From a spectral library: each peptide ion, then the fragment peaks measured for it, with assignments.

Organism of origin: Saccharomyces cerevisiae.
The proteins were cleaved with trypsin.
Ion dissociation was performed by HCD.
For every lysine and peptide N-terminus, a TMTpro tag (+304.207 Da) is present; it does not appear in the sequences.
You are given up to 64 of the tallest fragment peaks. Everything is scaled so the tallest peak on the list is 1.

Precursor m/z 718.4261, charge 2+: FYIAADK
peak 136.075 0.03 immonium Y
peak 173.149 0.03
peak 175.118 0.12
peak 178.166 0.03
peak 178.392 0.07
peak 178.399 0.11
peak 230.170 0.39
peak 232.176 0.06
peak 233.180 0.15
peak 248.193 0.04
peak 249.159 0.03
peak 271.176 0.05
peak 283.140 0.05
peak 288.202 0.52
peak 305.214 0.38 whole tag
peak 388.288 0.15
peak 404.213 0.03
peak 424.288 0.44 a1
peak 450.316 0.03
peak 451.280 0.04
peak 451.320 0.82 y1
peak 452.283 1.00 b1
peak 513.604 0.03
peak 547.286 0.04
peak 550.804 0.03
peak 566.347 0.35 y2
peak 587.351 0.21 a2
peak 590.348 0.03
peak 614.341 0.03
peak 615.346 0.93 b2
peak 637.385 0.43 y3
peak 690.409 0.04 y4-H2O
peak 696.330 0.04
peak 700.436 0.20 a3
peak 708.422 0.71 y4
peak 728.431 0.79 b3
peak 734.418 0.04
peak 769.899 0.03
peak 771.472 0.05 a4
peak 799.468 0.65 b4
peak 819.437 0.04
peak 821.505 0.29 y5
peak 870.504 0.28 b5
peak 977.520 0.03
peak 983.526 0.12
peak 984.569 0.32 y6
peak 985.532 0.53 b6
peak 1002.555 0.03
peak 1003.544 0.06
peak 1051.562 0.03
peak 1131.633 0.18
peak 1148.610 0.08
peak 1203.663 0.06
peak 1206.677 0.16
peak 1245.676 0.03
peak 1257.688 0.03
peak 1260.694 0.04
peak 1262.704 0.05
peak 1263.675 0.05
peak 1273.711 0.14
peak 1274.702 0.52
peak 1275.701 0.65
peak 1278.713 0.60
peak 1280.718 0.59
Probability correct: 99%